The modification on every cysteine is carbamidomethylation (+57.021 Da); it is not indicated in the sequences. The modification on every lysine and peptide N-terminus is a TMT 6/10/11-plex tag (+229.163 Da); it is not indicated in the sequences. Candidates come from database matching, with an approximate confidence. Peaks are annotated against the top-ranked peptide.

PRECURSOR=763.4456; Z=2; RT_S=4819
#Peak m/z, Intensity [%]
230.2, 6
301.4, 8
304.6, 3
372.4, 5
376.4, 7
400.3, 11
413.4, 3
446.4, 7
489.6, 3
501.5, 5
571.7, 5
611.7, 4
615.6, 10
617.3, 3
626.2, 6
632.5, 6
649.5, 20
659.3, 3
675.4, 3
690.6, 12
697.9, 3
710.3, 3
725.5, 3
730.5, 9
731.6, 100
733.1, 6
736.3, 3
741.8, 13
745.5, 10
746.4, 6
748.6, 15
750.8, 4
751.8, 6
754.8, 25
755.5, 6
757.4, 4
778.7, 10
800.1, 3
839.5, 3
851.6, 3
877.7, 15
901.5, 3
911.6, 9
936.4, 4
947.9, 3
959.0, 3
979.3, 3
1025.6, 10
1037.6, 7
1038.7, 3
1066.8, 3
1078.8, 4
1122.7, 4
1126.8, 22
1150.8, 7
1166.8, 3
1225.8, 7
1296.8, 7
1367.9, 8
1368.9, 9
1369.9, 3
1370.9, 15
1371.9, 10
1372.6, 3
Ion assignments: b1 301.4, a2 372.4, y1 376.4, b2 400.3, y2 489.6, b3 501.5, b4 615.6, y3-NH3 632.5, y3 649.5, y4-H2O 730.5, y4-NH3 731.6, y4 748.6, precursor-H2O 2+ 754.8, b5 778.7, b6 877.7, y5 911.6, y6 1025.6, b7 1037.6, b7 isotope 1038.7, a8 1122.7, y7 1126.8, b8 1150.8, y8 1225.8
Peptide candidates:
1. AVTNYVCLK	99%
Mods: only the fixed ones
Molecular formula: C63[13C]8H118N14[15N]2O18S
Theoretical neutral mass: 1524.8740 Da
Precursor mass error: +1.7 ppm
Share of listed intensity explained: 60%
Bond coverage: 8 of 8
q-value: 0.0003
From protein: ATP-binding cassette sub-family C member 9 (Abcc9, P70170)
Precursor neutral mass: 1524.877 Da

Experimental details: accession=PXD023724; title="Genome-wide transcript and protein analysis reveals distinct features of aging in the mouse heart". The sample is from Mus musculus. Digest: trypsin. Instrument used: Orbitrap Fusion. Fragmentation used: CID. Fragment masses are of low resolution, good to about 0.5 m/z.